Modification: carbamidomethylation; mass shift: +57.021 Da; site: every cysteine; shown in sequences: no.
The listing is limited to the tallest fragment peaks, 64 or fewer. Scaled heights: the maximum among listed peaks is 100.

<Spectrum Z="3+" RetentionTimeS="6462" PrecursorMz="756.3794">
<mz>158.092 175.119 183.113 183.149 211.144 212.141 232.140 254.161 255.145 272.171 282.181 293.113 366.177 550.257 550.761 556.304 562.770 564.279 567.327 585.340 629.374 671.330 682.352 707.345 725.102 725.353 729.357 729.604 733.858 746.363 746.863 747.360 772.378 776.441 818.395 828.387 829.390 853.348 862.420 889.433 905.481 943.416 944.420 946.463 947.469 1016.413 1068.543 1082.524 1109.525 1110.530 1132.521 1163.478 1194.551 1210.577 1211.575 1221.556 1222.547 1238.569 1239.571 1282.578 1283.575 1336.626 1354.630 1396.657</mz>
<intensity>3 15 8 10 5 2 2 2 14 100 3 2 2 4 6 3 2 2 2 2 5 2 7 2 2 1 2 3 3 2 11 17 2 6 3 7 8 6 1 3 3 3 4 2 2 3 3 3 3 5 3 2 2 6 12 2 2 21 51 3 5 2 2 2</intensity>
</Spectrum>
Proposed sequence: IEDEKQIEDVYEFGQVLGR 90%
PTMs: none; Formula: C100H155N25O35; Precursor error: +2.0 ppm; Matched intensity: 11%; Stretches of unproven order: I1-D9, G14-L17
Peaks accounted for: 158.092 (y1-NH3+) | 175.119 (y1+) | 232.140 (y2+) | 550.761 (b9++) | 629.374 (y6+) | 725.353 (b6-H2O+) | 776.441 (y7+) | 818.395 (y14-NH3++) | 905.481 (y8+) | 1068.543 (y9+)

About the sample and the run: Sample from Nematostella vectensis. For digestion, trypsin was used. The peptide ions were fragmented by HCD; the mass spectrometer was Q Exactive.